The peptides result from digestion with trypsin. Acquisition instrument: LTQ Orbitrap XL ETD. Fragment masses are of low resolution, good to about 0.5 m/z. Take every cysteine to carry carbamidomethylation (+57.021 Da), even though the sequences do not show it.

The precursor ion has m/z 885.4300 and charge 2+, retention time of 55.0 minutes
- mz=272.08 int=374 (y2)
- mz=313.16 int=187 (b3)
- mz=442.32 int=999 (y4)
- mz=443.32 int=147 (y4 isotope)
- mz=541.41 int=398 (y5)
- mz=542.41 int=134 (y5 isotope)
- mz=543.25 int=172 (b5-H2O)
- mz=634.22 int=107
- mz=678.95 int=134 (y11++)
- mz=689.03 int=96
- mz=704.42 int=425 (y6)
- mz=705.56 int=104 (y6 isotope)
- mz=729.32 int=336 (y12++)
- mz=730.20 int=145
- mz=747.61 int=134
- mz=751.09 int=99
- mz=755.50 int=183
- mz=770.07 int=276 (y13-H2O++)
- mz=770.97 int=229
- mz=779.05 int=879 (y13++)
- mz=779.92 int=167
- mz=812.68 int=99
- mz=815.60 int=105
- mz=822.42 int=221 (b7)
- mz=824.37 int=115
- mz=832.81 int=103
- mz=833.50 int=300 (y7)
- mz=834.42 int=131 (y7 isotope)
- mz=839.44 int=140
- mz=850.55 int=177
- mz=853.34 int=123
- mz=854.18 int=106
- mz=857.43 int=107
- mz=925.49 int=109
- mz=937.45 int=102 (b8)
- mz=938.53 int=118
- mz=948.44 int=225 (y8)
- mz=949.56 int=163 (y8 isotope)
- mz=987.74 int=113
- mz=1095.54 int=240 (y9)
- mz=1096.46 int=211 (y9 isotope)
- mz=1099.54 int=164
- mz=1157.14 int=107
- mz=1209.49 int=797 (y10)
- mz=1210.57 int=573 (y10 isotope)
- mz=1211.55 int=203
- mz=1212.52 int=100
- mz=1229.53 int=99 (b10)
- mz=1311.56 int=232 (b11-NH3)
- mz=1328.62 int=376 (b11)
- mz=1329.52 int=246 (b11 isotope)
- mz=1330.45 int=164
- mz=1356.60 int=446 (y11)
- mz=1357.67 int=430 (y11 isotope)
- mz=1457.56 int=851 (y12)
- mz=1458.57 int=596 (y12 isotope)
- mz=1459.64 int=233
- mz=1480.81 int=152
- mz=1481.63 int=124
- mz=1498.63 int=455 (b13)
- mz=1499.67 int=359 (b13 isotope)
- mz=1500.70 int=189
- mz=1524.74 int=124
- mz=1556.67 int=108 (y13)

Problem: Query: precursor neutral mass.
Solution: 1768.845 Da, the result of (m/z minus 1.00728) times 2.

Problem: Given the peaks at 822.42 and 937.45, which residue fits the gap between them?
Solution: Peak-to-peak difference 115.03; matches aspartate (D), residue mass 115.03.

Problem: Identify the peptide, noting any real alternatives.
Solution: NVVTFNM[Oxidation]DEYVGLPR
Est. probability: 99%
Close rivals: none

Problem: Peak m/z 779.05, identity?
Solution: The annotation at m/z 779.05 is y13++, which stands for the last 13 residues (VTFNMDEYVGLPR), charge 2+.